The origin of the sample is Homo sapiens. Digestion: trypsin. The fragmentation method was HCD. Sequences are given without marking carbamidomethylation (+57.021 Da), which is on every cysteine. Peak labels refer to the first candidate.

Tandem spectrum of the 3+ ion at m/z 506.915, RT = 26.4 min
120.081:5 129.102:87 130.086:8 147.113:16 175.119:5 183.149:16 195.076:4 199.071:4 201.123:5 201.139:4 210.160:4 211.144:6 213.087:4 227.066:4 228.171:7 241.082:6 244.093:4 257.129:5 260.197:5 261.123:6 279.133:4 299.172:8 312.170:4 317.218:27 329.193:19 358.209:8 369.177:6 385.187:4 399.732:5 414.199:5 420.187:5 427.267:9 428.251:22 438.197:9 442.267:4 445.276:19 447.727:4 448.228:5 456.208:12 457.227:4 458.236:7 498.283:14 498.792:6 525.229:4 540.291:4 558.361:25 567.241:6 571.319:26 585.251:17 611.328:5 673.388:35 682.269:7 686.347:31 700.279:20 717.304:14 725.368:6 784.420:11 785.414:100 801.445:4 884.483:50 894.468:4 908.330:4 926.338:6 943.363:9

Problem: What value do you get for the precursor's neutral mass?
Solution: Take the m/z, subtract 1.00728, multiply what remains by 3, and you get 1517.723 Da.

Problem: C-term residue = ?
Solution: It is lysine (K).

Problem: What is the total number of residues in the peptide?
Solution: Peptide length = 13 residues.

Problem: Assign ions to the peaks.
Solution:
147.113,y1 +K
260.197,y2 +L
317.218,y3 +G
445.276,y4 +Q
558.361,y5 +L
673.388,y6 +D
801.445,y7 +Q
129.102,y1-H2O
130.086,y1-NH3
427.267,y4-H2O
428.251,y4-NH3
784.420,y7-NH3
686.347,y12-H2O^2
241.082,b2-H2O
369.177,b3-H2O
456.208,b4-H2O
585.251,b5-H2O
700.279,b6-H2O
943.363,b8-H2O
299.172,internal LQG
414.199,internal DLQG

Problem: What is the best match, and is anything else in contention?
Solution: EEKSEDQDLQGLK 99%

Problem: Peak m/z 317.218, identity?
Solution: The peak at m/z 317.218 is assigned to y3, which represents the last 3 residues (GLK), charge 1+.